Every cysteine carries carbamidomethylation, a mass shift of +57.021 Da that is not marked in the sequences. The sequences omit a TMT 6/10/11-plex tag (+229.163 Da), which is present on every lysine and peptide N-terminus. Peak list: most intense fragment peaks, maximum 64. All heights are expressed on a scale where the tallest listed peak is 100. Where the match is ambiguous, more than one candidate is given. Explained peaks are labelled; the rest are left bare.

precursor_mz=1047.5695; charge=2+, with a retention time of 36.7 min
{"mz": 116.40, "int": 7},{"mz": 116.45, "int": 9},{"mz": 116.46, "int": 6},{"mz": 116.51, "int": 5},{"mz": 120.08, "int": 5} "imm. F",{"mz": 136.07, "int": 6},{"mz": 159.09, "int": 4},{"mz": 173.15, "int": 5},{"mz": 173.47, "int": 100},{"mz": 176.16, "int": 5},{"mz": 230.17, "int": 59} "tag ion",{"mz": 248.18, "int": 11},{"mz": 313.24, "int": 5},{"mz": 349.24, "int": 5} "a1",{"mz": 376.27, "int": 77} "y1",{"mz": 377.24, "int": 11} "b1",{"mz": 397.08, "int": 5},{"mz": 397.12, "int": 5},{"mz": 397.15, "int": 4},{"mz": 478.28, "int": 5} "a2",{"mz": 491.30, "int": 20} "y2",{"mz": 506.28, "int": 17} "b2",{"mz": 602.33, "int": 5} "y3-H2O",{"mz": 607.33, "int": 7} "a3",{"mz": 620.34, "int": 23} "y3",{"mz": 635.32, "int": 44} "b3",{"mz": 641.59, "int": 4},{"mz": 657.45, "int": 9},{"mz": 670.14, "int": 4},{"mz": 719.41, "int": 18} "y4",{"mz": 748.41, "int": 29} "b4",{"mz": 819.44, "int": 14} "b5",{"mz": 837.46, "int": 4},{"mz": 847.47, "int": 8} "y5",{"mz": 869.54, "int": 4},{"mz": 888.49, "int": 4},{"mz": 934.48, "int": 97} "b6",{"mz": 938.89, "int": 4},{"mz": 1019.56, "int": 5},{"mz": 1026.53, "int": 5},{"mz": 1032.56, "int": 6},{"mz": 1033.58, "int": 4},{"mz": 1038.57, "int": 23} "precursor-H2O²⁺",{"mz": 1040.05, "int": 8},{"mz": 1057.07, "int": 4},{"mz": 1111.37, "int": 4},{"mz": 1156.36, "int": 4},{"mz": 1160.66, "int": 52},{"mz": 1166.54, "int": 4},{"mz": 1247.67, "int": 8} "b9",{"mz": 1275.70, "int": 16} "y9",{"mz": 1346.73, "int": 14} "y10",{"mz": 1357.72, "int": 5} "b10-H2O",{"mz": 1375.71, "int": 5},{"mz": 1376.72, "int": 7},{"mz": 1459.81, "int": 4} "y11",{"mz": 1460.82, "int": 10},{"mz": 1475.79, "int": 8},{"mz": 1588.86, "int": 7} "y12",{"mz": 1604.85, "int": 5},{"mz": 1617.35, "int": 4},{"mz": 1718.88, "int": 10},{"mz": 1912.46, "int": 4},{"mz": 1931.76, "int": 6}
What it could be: {"FEELADIISQVEDK": 0.99}
Modified residues: only the fixed ones
Calculated mass: 2093.1298 Da
Mass error: -2.6 ppm
Intensity explained: 59%
Source protein: Apurinic-apyrimidinic endonuclease 1 (CTHT_0067280, G0SGR4)
Residues: 271-284
Species: Chaetomium thermophilum
Precursor neutral mass: 2093.124 Da

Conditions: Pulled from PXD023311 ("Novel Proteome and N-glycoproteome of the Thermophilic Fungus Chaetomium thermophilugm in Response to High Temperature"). The sample was taken from Thermochaetoides thermophila. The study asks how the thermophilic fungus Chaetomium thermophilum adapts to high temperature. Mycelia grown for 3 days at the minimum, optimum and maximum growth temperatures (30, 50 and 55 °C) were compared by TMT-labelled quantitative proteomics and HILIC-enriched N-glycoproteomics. The digest was prepared with trypsin. Instrument = Q Exactive Plus; fragmentation = HCD.